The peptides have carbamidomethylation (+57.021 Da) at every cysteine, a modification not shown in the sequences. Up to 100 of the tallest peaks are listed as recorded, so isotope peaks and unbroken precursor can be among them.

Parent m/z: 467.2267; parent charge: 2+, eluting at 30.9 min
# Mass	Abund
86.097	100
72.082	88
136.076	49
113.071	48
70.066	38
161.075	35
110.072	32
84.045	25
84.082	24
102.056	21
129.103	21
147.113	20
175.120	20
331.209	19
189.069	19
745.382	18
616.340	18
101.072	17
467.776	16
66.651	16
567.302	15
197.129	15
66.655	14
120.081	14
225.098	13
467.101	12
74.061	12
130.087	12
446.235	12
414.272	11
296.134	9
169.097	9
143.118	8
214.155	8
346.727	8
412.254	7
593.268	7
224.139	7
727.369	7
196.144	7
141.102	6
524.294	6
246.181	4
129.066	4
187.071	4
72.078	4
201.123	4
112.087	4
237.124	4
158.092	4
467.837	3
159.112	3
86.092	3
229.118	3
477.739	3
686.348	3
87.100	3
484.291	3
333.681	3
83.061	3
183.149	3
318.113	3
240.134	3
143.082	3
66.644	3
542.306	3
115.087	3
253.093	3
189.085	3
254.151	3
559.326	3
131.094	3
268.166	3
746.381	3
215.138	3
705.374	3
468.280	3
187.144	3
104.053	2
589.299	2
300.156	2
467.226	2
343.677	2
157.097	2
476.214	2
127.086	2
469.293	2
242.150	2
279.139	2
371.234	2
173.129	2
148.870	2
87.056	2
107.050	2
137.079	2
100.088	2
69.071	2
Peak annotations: y1 +R at 175.120, y3 +GV at 331.209, y4 +D at 446.235, y5 +I at 559.326, y6 +G at 616.340, y7 +E at 745.382, b2 +GM at 189.069, b3 +E at 318.113, y1-NH3 at 158.092, y6-NH3²⁺ at 300.156, y7-H2O at 727.369, a2 at 161.075, precursor²⁺ at 467.226, imm. V at 72.082, imm. E-H2O at 84.045, imm. L/I at 86.097, imm. E at 102.056, imm. M at 104.053, imm. R-NH3 at 112.087, imm. L/I isotope at 87.100, y7 isotope at 746.381
Assignment: GMEGIDGVR, 0.99
Calculated mass: 932.4386 Da
Intensity explained: 40%
Bonds covered: 6 of 8
Measured neutral mass: 932.439 Da

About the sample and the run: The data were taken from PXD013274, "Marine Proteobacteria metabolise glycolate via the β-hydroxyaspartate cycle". Derived from Paracoccus denitrificans PD1222. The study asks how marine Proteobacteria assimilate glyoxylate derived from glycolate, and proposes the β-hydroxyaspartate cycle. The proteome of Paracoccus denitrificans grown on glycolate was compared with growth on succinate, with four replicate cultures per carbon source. Proteins were subjected to digestion with trypsin. The spectra were recorded on Q Exactive.